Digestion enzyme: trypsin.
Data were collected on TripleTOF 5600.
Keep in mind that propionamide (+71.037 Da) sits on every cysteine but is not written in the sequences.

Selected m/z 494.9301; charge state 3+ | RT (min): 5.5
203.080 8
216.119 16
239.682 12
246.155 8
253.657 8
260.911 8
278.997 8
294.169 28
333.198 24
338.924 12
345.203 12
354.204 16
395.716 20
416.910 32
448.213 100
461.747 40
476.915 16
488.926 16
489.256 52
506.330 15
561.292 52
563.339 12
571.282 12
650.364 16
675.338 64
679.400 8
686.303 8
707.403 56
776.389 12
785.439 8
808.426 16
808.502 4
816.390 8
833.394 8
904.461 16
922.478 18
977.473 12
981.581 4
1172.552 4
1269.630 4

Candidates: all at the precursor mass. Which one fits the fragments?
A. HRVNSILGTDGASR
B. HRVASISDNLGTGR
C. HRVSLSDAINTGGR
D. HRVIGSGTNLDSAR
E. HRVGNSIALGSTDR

Pick D, HRVIGSGTNLDSAR.

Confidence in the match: almost certain
Peak identities:
ion	m/z
y4	448.213
y6	675.338
b7	707.403
precursor-NH3³⁺	489.256
y5	561.292
b9²⁺	461.747
b2	294.169
b8-H2O²⁺	395.716
b9	922.478
b7²⁺	354.204
precursor-H2O³⁺	488.926
b6	650.364
b9-H2O	904.461
b5	563.339
y7	776.389
y10	977.473
y2	246.155
a7	679.400
y8-NH3	816.390